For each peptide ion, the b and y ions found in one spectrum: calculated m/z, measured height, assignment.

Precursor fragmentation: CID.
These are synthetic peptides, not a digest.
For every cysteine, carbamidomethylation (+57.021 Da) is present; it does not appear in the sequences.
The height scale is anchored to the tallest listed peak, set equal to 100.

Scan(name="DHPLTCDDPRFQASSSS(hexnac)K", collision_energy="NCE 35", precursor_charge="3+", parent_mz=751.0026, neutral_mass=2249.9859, x=np.array([253.093,649.323,677.796,698.320,706.836,724.308,741.825,839.335,951.431,954.362,999.957,1297.638]), relInt=np.array([7,100,16,2,5,1,8,5,1,70,43,6]), ann=["b2","y10 2+","b11 2+","y5","y11 2+","b6","b12 2+","b7","y15 2+","b8","y16 2+","y10"])

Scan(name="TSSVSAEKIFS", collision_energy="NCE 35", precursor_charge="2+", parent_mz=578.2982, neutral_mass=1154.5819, x=np.array([189.087,253.118,276.119,347.692,366.202,375.187,391.208,395.701,440.742,452.243,462.219,484.258,494.297,525.777,527.774,533.257,623.340,662.299,694.377,781.409,790.394,880.477,903.478,967.509,1050.547]), relInt=np.array([9,42,2,2,3,7,1,2,2,12,6,7,17,77,8,4,17,8,20,61,12,7,100,19,12]), ann=["b2","y2","b3","y6 2+","y3","b4","y7 2+","b8 2+","y8 2+","b9 2+","b5","y9 2+","y4","b10 2+","y10 2+","b6","y5","b7","y6","y7","b8","y8","b9","y9","b10"])

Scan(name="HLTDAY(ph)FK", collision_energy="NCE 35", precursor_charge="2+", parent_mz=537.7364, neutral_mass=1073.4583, x=np.array([234.116,251.150,294.181,352.198,391.149,467.225,608.248,723.275,781.292,824.323,928.360,937.407]), relInt=np.array([2,50,3,3,2,13,23,13,7,100,11,21]), ann=["b4 2+","b2","y2","b3","b6 2+","b4","y4","y5","b6","y6","b7","y7"])